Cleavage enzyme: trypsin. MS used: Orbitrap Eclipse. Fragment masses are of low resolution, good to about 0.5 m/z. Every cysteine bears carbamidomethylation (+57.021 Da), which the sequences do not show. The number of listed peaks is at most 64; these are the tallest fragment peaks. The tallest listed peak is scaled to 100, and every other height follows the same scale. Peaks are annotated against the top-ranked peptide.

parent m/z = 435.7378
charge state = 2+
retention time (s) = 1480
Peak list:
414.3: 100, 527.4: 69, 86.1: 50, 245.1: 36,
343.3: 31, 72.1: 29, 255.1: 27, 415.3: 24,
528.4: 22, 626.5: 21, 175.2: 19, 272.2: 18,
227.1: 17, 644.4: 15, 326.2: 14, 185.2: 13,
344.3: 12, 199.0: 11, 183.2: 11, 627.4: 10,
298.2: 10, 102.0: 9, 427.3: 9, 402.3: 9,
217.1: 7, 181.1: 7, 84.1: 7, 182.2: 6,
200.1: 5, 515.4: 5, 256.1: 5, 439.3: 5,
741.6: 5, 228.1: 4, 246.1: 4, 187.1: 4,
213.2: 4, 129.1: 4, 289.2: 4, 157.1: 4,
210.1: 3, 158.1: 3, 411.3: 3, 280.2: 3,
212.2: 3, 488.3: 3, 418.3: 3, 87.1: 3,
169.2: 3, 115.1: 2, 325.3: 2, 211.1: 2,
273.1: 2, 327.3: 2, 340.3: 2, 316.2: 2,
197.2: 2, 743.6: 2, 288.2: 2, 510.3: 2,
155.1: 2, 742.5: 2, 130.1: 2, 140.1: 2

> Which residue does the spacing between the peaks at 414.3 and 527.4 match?
Delta = 113.1; match: leucine or isoleucine (L/I) (residue mass 113.1).

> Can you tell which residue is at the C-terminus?
R, arginine.

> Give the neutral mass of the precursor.
The calculation (m/z − 1.00728) × 2 returns 869.461 Da.

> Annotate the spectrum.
[(72.1, "V immonium"), (86.1, "L/I immonium"), (102.0, "a1"), (157.1, "y1-H2O"), (175.2, "y1"), (217.1, "a2"), (227.1, "b2-H2O"), (245.1, "b2"), (272.2, "y2"), (316.2, "a3"), (325.3, "y3-H2O"), (326.2, "b3-H2O or y3-NH3"), (343.3, "y3"), (414.3, "y4"), (415.3, "y4 13C"), (439.3, "b4-H2O"), (527.4, "y5"), (528.4, "b5"), (626.5, "y6"), (627.4, "y6 13C"), (741.6, "y7"), (742.5, "y7 13C")]

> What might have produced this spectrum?
EDVLAAPR 99%

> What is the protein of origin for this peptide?
Uncharacterized protein (TGME49_297810, A0A125YGW7), residues 187 to 194.

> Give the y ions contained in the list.
y1, y2, y3, y4, y5, y6 and y7.